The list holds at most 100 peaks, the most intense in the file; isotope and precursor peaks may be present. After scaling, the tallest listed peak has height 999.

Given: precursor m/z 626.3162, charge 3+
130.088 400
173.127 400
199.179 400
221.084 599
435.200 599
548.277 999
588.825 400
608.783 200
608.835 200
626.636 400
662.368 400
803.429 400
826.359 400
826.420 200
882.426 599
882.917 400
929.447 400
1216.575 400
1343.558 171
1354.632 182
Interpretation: LSDDTEKQVEALIEMR, probability 0.90
Formula: C78H133N21O30S; Calculated mass: 1875.9248 Da; Error: +1.1 ppm; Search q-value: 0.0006; Precursor neutral mass: 1875.927 Da; Residues the ladder does not order: S2-E6, K7-A11, E14-R16
Labelled peaks: a2 = 173.127 | y3 = 435.200 | y4 = 548.277 | b11^2 = 608.783 | y10^2 = 608.835 | y15^2 = 882.426 | b11 = 1216.575

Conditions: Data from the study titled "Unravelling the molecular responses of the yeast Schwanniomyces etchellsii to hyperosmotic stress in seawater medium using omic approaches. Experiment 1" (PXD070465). The sample: organism: Schwanniomyces etchellsii; strain: CECT 11406; material: yeast cells. Peptides were produced with trypsin as the protease. Run on TripleTOF 6600+.